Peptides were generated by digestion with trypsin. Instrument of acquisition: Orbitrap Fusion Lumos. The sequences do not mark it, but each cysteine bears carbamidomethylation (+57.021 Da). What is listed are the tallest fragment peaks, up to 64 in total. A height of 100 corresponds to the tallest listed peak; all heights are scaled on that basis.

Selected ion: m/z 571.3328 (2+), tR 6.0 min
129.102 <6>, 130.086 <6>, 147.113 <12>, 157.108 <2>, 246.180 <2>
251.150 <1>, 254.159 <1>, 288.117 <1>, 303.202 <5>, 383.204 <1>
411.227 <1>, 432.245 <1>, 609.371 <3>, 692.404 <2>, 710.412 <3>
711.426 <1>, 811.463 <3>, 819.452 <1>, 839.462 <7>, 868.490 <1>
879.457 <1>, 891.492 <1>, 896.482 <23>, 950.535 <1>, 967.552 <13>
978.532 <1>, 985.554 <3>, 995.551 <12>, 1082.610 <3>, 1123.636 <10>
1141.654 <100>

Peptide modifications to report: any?
No, none.

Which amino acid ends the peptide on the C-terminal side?
K = lysine.

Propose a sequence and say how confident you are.
RPELLTEGVK (99%)

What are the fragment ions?
p	1141.65
b8	896.48
y9-H2O	967.55
b9	995.55
y1	147.11
b7	839.46
y1-H2O	129.10
y1-NH3	130.09
y3	303.20
y9	985.55
a7	811.46
b5	609.37
b6	710.41
y2	246.18
b6-H2O	692.40
b7-H2O++	411.23
a8	868.49
b3	383.20
y4	432.25
b2	254.16
internal TEG	288.12
b9-NH3	978.53
b8-NH3	879.46

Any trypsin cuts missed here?
Missed cleavages: none.

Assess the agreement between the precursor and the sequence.
Referenced to the computed m/z of 571.3324, the error is +0.7 ppm.

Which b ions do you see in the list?
b2, b3, b5, b6, b7, b8 and b9.